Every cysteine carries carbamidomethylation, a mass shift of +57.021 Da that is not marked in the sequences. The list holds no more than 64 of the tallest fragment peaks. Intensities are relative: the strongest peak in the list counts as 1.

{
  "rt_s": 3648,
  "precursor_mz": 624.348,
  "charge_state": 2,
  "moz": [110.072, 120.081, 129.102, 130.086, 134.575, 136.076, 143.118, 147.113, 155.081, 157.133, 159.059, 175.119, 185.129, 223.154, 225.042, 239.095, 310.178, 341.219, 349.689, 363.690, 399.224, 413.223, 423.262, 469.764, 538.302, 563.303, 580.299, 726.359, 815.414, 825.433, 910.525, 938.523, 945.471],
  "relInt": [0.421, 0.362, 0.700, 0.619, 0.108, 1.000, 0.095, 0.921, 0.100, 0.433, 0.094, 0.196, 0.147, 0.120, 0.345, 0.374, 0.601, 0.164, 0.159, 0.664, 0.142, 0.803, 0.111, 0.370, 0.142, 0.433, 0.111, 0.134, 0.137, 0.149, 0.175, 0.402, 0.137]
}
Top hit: (+42.01)-RLNHYVLYK (confidence 0.70)
Fragment ions:
110.072 → imm. H
129.102 → y1-H2O
130.086 → y1-NH3
136.076 → imm. Y
147.113 → y1
310.178 → y2
363.690 → b5^2
413.223 → b6^2
423.262 → y3
469.764 → b7^2
563.303 → b4
726.359 → b5
825.433 → b6
910.525 → a7
938.523 → b7

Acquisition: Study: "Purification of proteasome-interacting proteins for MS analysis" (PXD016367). The biological material was derived from Homo sapiens. Sample conditions: strain: HCT116; material: cells; genotype: PSMD6-EGFP-3xFLAG knock-in (homozygous); treatment: formaldehyde cross-linking 0.2%; extract: anti-FLAG pull-down, FLAG peptide elution. The proteins underwent trypsin digestion. Instrument used: Q Exactive. Fragmentation used: HCD.